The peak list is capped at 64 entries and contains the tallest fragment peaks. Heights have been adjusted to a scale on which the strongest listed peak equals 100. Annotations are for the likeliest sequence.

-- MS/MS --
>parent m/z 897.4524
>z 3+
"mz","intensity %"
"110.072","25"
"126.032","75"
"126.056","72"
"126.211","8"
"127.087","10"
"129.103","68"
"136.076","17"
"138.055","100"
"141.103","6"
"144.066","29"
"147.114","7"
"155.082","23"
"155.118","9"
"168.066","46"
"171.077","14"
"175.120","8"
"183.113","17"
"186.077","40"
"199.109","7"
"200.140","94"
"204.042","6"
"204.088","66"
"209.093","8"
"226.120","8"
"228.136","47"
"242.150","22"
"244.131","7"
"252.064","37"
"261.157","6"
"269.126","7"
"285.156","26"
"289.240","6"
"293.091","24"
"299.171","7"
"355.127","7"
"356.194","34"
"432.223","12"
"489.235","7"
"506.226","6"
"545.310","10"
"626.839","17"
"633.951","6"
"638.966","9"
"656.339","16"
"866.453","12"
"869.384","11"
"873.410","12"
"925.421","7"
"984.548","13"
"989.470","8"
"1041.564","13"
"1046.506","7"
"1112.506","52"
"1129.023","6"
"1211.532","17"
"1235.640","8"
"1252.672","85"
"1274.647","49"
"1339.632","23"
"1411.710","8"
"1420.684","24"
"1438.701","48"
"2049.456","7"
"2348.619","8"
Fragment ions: 147.114 y1; 261.157 y2; 432.223 y4; 545.310 y5; 984.548 y9; 1041.564 y10; 1252.672 y12; 626.839 y12++; 228.136 b2; 285.156 b3; 356.194 b4; 1211.532 b11; 1339.632 b12; 1438.701 b13; 129.103 y1-H2O; 244.131 y2-NH3; 656.339 y6-NH3; 1235.640 y12-NH3; 1420.684 b13-H2O; 200.140 a2; 242.150 int. LGA; 269.126 int. PNG; 299.171 int. QIG
Ranked matches:
#1 NLGALQFTNDDKVPNGPTLQIGNNK, carrying a sodium ion in place of a proton (+21.982 Da) at an undetermined site, fairly high

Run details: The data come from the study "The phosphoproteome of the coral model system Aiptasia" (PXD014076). The sample originates from Exaiptasia diaphana. Sample conditions: material: whole anemones; extract: TiO2 phosphopeptide enrichment after high pH fractionation. The digest was prepared with trypsin. These are deconvoluted peaks, so an ion of higher charge, the precursor included, can appear at its 1+ m/z.